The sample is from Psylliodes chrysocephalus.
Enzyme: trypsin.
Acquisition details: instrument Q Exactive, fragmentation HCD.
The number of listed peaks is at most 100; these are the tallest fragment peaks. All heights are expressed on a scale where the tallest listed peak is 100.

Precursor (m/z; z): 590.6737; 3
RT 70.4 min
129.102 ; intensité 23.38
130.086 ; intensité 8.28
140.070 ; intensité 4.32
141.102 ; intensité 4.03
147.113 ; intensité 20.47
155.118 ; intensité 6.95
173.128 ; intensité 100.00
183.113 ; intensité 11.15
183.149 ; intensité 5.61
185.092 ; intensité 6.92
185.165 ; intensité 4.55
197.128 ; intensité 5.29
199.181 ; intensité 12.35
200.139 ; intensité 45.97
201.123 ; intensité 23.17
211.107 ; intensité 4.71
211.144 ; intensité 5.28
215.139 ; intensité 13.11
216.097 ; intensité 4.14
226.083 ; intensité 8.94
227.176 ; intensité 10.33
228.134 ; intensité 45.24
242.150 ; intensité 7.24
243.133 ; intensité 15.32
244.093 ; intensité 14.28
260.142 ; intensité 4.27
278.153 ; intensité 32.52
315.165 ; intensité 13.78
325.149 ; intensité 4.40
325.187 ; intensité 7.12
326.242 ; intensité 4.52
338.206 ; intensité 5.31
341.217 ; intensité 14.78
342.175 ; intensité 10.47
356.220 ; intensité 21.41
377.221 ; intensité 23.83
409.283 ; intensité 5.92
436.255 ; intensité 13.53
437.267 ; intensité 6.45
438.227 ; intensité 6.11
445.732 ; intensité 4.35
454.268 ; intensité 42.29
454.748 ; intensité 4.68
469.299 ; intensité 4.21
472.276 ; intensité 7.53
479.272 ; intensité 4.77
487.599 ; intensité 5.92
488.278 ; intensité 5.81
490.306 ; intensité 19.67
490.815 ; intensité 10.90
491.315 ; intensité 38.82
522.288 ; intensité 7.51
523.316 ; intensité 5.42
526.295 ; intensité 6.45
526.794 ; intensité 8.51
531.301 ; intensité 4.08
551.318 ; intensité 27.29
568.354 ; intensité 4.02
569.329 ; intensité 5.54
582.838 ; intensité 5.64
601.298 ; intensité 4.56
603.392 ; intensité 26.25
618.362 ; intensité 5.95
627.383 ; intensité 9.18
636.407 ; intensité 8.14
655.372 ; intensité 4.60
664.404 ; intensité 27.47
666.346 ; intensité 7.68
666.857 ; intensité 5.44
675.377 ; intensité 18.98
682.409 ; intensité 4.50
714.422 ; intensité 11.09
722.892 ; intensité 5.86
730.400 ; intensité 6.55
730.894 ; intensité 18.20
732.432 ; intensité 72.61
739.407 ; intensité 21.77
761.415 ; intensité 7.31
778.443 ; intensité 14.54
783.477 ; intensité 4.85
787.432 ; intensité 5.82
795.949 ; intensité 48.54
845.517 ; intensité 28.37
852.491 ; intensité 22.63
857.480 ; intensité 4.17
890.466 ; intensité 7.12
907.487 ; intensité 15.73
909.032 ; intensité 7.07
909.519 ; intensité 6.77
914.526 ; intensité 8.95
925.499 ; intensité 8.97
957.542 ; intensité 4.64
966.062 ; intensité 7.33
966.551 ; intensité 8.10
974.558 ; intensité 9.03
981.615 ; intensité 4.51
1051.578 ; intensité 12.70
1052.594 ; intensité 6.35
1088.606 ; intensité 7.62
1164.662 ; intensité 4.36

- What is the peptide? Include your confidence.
  ETKLPLNEIELLVMK, probability 0.99

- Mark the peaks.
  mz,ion
129.102,y1-H2O
130.086,y1-NH3
147.113,y1
260.142,y2-H2O
278.153,y2
325.187,int PLN
326.242,int LLV
338.206,int IEL-H2O
356.220,int IEL
377.221,y3
454.268,b4-H2O
469.299,int IELL
472.276,b4
479.272,y8-NH3²⁺
490.306,y4
551.318,b5-H2O
569.329,b5
603.392,y5
664.404,b6-H2O
682.409,b6
714.422,y6-H2O
732.432,y6
778.443,b7-H2O
845.517,y7
907.487,b8-H2O
925.499,b8
974.558,y8
1088.606,y9